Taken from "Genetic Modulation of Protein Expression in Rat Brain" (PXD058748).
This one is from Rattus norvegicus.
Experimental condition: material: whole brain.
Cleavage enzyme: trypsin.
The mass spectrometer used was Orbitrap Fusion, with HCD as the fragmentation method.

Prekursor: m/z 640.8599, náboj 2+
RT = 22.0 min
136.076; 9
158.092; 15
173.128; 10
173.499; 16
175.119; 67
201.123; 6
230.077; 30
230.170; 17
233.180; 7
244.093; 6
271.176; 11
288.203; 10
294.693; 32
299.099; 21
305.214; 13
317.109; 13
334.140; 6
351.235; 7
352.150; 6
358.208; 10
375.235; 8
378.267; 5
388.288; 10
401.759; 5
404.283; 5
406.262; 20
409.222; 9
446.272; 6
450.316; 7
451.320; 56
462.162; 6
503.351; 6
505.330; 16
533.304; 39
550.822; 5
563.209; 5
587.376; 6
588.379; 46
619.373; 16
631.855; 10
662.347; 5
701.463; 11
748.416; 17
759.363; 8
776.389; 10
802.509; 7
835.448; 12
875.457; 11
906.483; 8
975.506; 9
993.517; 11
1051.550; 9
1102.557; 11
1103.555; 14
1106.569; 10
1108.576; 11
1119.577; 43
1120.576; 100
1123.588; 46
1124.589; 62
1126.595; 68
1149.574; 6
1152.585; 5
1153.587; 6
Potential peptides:
- (+304.21)-TVNESASLR - high, 99%
Molecular formula: C47[13C]7H94N14[15N]2O19
Error: -0.3 ppm
Matched intensity: 31%
Bond coverage: 8 of 8
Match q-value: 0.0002
Residues the ladder does not order: none
Interpreted peaks: 158.09 -> y1-NH3, 175.12 -> y1, 271.18 -> y2-NH3, 288.20 -> y2, 305.21 -> whole tag, 358.21 -> y3-NH3, 375.24 -> y3, 378.27 -> a1, 406.26 -> b1, 446.27 -> y4, 505.33 -> b2, 533.30 -> y5, 619.37 -> b3, 631.86 -> precursor-H2O++, 662.35 -> y6, 748.42 -> b4, 759.36 -> y7-NH3, 776.39 -> y7, 835.45 -> b5, 875.46 -> y8, 906.48 -> b6, 975.51 -> b7-H2O, 993.52 -> b7